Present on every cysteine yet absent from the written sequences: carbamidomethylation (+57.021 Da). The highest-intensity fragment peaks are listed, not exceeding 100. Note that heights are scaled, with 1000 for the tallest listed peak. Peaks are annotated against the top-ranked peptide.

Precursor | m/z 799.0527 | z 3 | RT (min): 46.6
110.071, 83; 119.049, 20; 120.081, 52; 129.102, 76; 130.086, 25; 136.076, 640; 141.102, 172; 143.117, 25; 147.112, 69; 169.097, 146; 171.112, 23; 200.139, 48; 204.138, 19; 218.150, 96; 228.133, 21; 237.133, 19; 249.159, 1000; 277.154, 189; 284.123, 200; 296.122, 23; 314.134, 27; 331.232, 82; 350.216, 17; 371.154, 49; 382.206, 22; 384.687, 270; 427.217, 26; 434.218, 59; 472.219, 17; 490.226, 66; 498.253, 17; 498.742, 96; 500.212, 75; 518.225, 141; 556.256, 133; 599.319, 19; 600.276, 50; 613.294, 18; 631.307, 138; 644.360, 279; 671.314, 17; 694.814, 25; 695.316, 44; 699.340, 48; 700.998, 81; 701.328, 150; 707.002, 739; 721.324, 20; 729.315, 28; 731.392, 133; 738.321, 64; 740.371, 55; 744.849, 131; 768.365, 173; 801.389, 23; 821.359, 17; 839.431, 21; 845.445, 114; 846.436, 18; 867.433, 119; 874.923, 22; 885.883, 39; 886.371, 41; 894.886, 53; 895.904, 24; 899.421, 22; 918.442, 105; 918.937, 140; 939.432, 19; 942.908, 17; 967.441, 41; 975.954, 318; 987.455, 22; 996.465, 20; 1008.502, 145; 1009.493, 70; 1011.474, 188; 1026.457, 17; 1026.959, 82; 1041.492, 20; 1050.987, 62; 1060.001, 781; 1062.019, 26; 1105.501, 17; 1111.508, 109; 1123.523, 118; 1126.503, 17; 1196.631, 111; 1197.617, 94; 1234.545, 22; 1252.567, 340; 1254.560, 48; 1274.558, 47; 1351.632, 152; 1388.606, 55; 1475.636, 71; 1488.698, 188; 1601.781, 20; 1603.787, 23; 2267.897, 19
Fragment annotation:
147.112  y1+
218.150  y2+
331.232  y3+
644.360  y6+
731.392  y7+
1008.502  y9+
1123.523  y10+
1252.567  y11+
1351.632  y12+
1488.698  y13+
744.849  y13++
1601.781  y14+
801.389  y14++
874.923  y15++
918.442  y16++
975.954  y17++
1011.474  y18++
1060.001  y19++
707.002  y19+++
277.154  b2+
129.102  y1-H2O+
130.086  y1-NH3+
200.139  y2-H2O+
1105.501  y10-H2O+
1234.545  y11-H2O+
967.441  y17-NH3++
1050.987  y19-H2O++
249.159  a2+
141.102  internal-PA-CO
169.097  internal-PA
237.133  internal-HV
284.123  internal-PAD
296.122  internal-PSE-H2O
314.134  internal-PSE
350.216  internal-IHV
371.154  internal-PADS
427.217  internal-PSEL
498.253  internal-PSELA
518.225  internal-PADSF
631.307  internal-PADSFI
110.071  H immonium
120.081  F immonium
136.076  Y immonium
918.937  y16++ isotope
Leading candidate: YIPADSFIHVEDYNSPSELAK
Conf.: near certain
Other candidates: none in contention
Modifications: none
Molecular formula: C109H159N25O36
Error: -0.7 ppm
Backbone bonds with an ion: 16 of 20
Taxon: Homo sapiens
Order taken from the database: Y1-I2, Y13-N14, P16-E18

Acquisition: The sample was prepared from Homo sapiens. Peptide fragmentation: HCD.